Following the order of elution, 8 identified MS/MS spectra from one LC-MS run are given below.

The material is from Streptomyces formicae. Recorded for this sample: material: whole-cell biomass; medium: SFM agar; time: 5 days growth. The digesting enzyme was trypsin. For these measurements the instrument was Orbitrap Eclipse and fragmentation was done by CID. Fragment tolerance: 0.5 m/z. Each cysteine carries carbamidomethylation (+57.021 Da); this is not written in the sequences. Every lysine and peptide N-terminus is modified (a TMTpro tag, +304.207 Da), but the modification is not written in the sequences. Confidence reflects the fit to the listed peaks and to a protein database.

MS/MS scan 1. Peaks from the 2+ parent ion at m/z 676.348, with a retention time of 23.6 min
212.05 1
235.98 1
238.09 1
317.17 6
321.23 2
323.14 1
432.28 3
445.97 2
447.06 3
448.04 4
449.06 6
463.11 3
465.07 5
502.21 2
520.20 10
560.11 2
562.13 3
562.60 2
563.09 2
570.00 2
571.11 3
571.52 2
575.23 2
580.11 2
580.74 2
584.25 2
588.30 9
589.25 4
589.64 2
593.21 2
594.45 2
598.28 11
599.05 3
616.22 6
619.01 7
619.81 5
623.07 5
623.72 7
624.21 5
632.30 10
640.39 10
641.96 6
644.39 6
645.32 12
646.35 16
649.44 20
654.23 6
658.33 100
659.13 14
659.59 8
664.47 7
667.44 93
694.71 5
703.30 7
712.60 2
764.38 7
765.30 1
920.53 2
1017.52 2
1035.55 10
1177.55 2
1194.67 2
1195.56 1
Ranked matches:
  TAGDDRDAAR	secure
Protein match: Thioredoxin domain-containing protein EC-YbbN (KY5_5545, A0A291QGI2)
Assignments: y3 at 317.17; y4 at 432.28; y5 at 588.30; y5+i at 589.25; b4-17 at 632.30; b4 at 649.44; p-18(2+) at 667.44; y6 at 703.30; b5 at 764.38; b5+i at 765.30; b7-18 at 1017.52; b7 at 1035.55; b9 at 1177.55

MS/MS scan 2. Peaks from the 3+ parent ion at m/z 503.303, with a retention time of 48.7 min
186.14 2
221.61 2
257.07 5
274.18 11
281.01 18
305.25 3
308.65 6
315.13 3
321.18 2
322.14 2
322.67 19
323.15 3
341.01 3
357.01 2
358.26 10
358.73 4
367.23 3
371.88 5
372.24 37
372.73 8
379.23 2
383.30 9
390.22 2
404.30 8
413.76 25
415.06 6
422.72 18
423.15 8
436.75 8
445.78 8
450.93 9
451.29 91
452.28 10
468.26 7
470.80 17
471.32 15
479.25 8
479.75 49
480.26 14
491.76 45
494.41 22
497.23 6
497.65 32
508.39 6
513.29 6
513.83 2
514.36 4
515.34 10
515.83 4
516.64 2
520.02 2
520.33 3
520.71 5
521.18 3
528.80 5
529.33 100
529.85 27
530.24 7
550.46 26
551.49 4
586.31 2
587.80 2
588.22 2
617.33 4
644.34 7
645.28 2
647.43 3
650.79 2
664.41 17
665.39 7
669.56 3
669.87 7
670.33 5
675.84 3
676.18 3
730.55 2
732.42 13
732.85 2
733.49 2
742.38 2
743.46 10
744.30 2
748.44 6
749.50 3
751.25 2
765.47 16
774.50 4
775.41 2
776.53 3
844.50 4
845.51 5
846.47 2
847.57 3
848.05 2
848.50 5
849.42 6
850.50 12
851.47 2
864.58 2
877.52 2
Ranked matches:
  HAMVTNVK	secure
Protein match: Protein yceI (KY5_5706c, A0A291QGW5)
Assignments: b3(2+) at 322.67; b4(2+) at 372.24; y4(2+) at 383.30; b5-18(2+) at 413.76; b5(2+) at 422.72; y1 at 451.29; y1+i at 452.28; b6-18(2+) at 470.80; b6(2+) at 479.75; p-18(3+) at 497.65; b2 at 513.29; b7(2+) at 529.33; y2 at 550.46; y2+i at 551.49; b3 at 644.34; b3+i at 645.28; y3-17 at 647.43; y3 at 664.41; y3+i at 665.39; b4 at 743.46; b4+i at 744.30; y4 at 765.47; b5 at 844.50; y5 at 864.58

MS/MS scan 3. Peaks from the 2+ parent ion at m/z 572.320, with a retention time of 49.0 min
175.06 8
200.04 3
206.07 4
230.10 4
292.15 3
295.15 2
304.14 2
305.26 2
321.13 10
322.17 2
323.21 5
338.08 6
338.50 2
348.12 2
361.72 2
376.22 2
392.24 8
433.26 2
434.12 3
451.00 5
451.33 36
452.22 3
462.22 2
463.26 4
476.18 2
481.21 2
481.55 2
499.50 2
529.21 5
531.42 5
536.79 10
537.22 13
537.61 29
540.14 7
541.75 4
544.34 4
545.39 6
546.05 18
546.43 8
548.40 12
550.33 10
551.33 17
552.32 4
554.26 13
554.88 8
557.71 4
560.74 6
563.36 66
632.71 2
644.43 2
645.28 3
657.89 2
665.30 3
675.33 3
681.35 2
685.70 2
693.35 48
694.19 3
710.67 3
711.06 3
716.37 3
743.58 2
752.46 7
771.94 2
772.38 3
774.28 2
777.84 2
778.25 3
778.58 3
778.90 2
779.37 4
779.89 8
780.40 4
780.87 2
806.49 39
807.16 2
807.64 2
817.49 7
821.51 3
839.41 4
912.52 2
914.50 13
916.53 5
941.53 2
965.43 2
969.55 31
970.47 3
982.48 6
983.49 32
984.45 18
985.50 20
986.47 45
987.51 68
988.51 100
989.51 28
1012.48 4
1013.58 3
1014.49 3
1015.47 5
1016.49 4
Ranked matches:
  SATELYR	secure
Assignments: y1 at 175.06; y2-17 at 321.13; b1 at 392.24; y3 at 451.33; y3+i at 452.22; b2 at 463.26; b3-18 at 546.43; p-18(2+) at 563.36; b4-18 at 675.33; y5 at 681.35; b4 at 693.35; b4+i at 694.19; y6 at 752.46; b5 at 806.49; a6 at 941.53; b6 at 969.55; b6+i at 970.47

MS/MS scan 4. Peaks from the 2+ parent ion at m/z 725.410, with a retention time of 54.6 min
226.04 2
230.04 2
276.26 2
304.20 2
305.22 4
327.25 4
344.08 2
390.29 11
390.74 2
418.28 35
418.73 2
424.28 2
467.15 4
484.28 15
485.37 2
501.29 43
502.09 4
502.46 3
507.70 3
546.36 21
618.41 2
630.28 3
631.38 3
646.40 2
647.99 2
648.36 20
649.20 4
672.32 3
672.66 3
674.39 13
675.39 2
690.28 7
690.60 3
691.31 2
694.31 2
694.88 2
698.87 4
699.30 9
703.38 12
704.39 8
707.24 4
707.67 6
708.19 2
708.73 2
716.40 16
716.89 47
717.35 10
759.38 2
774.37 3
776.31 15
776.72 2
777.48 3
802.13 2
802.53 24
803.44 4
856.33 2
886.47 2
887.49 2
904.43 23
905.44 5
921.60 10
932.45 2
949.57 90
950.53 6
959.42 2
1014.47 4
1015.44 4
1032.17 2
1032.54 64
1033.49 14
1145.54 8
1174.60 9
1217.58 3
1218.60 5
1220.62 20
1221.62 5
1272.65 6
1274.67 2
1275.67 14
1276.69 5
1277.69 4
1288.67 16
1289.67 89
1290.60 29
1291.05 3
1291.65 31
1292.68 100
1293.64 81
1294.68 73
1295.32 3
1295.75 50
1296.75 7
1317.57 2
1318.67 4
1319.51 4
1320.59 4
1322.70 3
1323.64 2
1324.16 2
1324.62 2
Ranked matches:
  LQQQFPQTR	secure
Assignments: y2 at 276.26; a1 at 390.29; b1 at 418.28; y4-17 at 484.28; y4-17+i at 485.37; y4 at 501.29; y4+i at 502.09; b2 at 546.36; y5-18 at 630.28; y5-17 at 631.38; a3 at 646.40; y5 at 648.36; y5+i at 649.20; b3 at 674.39; b3+i at 675.39; p-18(2+) at 716.89; y6-17 at 759.38; y6 at 776.31; b4 at 802.53; b4+i at 803.44; y7-18 at 886.47; y7-17 at 887.49; y7 at 904.43; y7+i at 905.44; a5 at 921.60; b5 at 949.57; b5+i at 950.53; y8-18 at 1014.47; y8-17 at 1015.44; y8 at 1032.54; y8+i at 1033.49; b7 at 1174.60; b8 at 1275.67; b8+i at 1276.69

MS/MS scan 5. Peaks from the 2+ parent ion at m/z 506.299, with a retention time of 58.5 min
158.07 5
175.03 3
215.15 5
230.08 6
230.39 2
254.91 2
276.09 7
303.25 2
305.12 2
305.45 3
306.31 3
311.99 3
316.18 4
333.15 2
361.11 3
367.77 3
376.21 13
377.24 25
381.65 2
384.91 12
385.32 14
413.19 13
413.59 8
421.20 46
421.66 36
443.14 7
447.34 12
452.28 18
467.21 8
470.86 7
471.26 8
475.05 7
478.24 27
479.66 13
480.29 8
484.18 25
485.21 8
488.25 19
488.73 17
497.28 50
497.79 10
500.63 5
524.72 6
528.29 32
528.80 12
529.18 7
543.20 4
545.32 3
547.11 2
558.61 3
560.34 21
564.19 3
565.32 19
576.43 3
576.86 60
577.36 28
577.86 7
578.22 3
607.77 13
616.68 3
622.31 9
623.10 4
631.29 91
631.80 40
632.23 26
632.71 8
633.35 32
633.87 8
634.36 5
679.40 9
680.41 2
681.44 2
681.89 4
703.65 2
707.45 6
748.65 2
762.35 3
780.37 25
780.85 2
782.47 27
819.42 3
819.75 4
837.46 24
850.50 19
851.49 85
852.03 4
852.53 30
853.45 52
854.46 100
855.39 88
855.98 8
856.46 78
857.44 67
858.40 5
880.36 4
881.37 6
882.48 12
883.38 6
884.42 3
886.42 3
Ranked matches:
  FLGGTGR	probable
Assignments: y1-17 at 158.07; y1 at 175.03; y3-17 at 316.18; y3 at 333.15; y5 at 447.34; b1 at 452.28; p-18(2+) at 497.28; y6 at 560.34; b2 at 565.32; b3 at 622.31; b4 at 679.40; b4+i at 680.41; b5-18 at 762.35; b5 at 780.37; b6-18 at 819.42; b6 at 837.46

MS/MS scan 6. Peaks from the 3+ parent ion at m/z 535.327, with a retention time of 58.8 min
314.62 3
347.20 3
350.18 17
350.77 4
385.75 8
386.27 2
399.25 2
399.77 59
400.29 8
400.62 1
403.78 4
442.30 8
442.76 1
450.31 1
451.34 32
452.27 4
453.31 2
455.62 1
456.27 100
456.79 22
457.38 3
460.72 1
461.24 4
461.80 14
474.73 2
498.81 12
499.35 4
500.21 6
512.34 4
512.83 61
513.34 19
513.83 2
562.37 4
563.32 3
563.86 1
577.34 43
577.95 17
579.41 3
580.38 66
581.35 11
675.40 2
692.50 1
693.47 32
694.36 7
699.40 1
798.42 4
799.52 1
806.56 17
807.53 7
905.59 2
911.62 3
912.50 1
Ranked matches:
  AHDAVLIEK	secure
Protein match: Isocitrate dehydrogenase [NADP] (KY5_1371c, A0A291Q3V9)
Assignments: y3(2+) at 347.20; b4(2+) at 350.18; b5(2+) at 399.77; y4(2+) at 403.78; y1 at 451.34; y1+i at 452.27; b6(2+) at 456.27; b7(2+) at 512.83; b2 at 513.34; y2-18 at 562.37; b8(2+) at 577.34; y2 at 580.38; y2+i at 581.35; y3-18 at 675.40; y3 at 693.47; y3+i at 694.36; b4 at 699.40; b5 at 798.42; b5+i at 799.52; y4 at 806.56; y4+i at 807.53; y5 at 905.59; b6 at 911.62; b6+i at 912.50

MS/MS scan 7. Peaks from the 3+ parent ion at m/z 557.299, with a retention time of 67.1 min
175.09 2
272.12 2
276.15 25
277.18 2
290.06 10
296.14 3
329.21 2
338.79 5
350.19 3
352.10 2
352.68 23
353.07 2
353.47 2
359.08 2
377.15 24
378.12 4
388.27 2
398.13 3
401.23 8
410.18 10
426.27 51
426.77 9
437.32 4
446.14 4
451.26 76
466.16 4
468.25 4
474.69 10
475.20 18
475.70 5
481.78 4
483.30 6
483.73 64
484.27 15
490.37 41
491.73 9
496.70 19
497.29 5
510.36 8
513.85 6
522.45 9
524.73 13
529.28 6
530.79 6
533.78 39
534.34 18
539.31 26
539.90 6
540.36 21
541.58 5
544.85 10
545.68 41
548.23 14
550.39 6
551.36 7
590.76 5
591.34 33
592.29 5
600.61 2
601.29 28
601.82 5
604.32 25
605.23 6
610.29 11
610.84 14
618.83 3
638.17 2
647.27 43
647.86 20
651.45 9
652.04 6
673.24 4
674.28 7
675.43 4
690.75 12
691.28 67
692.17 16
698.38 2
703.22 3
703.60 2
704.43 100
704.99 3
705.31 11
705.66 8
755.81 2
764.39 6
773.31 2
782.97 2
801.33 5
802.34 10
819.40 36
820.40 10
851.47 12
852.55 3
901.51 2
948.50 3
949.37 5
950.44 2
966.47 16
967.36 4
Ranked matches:
  SAAGIFQSNLSDR	secure
Protein match: 2-oxoadipate dioxygenase/decarboxylase (KY5_7873c, A0A291QME2)
Assignments: y1 at 175.09; y2 at 290.06; y3 at 377.15; y3+i at 378.12; y7-18(2+) at 401.23; y7(2+) at 410.18; b6(2+) at 426.27; y8(2+) at 483.73; b7(2+) or y4 at 490.37; b8(2+) at 533.78; b3 at 534.34; b4 at 591.34; b4+i at 592.29; y5 at 604.32; y5+i at 605.23; b10(2+) at 647.27; b11(2+) at 690.75; b5 at 704.43; y7-17 at 802.34; y7 at 819.40; y7+i at 820.40; b6 at 851.47; b6+i at 852.55; y8 at 966.47; y8+i at 967.36

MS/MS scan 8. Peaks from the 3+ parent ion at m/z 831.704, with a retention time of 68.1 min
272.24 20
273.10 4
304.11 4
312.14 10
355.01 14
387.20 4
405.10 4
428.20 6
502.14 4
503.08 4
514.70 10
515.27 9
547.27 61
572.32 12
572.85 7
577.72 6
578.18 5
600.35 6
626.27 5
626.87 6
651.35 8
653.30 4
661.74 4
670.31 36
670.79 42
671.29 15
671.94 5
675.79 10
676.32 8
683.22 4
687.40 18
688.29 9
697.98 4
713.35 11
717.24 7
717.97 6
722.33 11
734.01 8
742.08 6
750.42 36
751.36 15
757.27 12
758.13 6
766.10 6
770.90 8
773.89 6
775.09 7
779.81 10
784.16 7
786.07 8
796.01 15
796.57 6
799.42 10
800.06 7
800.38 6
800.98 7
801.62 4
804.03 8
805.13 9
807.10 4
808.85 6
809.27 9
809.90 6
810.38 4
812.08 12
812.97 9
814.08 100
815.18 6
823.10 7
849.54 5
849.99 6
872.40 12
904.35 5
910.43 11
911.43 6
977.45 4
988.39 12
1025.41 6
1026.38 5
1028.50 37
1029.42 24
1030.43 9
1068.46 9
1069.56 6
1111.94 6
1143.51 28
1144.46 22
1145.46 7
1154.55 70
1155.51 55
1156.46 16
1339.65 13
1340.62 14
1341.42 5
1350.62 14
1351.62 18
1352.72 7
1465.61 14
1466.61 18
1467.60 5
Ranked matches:
  CWVCDEPVDPDESVNDPR	secure
Protein match: Uncharacterized protein (KY5_6465, A0A291QJ52)
Assignments: y2 at 272.24; y3 at 387.20; y9(2+) at 514.70; y10(2+) at 572.32; y5 at 600.35; b2 at 651.35; y12(2+) at 670.79; y6 at 687.40; y6+i at 688.29; a3 at 722.33; b3 at 750.42; b3+i at 751.36; y7-17 at 799.42; y15(2+) at 872.40; b4 at 910.43; b4+i at 911.43; b5 at 1025.41; b5+i at 1026.38; y9 at 1028.50; y9+i at 1029.42; y10 at 1143.51; y10+i at 1144.46; b6 at 1154.55; b6+i at 1155.51; y12 at 1339.65; y12+i at 1340.62; b8 at 1350.62; b9 at 1465.61